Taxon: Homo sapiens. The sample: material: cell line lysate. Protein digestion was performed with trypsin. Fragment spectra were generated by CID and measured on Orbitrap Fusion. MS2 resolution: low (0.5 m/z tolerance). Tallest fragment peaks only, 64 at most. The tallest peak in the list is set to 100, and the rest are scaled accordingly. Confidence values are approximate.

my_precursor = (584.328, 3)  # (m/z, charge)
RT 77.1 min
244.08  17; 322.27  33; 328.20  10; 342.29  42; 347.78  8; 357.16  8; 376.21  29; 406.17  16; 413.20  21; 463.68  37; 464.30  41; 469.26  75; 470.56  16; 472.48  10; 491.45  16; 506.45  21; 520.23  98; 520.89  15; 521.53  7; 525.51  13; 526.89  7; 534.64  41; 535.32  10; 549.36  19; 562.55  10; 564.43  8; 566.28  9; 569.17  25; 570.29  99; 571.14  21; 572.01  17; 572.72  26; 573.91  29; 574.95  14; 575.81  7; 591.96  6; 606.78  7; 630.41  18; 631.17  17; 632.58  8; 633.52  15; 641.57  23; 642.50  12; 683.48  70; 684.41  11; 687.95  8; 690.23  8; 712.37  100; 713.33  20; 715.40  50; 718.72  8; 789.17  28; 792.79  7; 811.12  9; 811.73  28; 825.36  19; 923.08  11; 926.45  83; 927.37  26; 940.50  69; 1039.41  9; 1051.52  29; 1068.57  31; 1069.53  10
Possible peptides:
#1 [TMT6plex]-VQLLQDLQDFFR (0.99)
PTMs: a TMT 6/10/11-plex tag on the N-terminus
Molecular formula: C78[13C]4H128N19[15N]O22
Share of listed intensity explained: 64%
Bond coverage: 8 of 11
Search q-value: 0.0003
Order taken from the database: V1-L3, Q8-D9
Explained peaks: 712.37 (y5), 570.29 (b3), 520.23 (b7²⁺), 926.45 (b6), 469.26 (y3), 683.48 (b4), 940.50 (y7), 715.40 (b10²⁺), 342.29 (b4²⁺), 534.64 (y8²⁺), 463.68 (b6²⁺), 322.27 (y2), 1068.57 (y8), 1051.52 (y8-NH3), 789.17 (b11²⁺), 927.37 (b6 iso1), 413.20 (y6²⁺), 571.14 (b3 iso1), 713.33 (y5 iso1), 825.36 (y6), 684.41 (b4 iso1), 1069.53 (y8 iso1), 566.28 (y4-H2O), 357.16 (y5²⁺)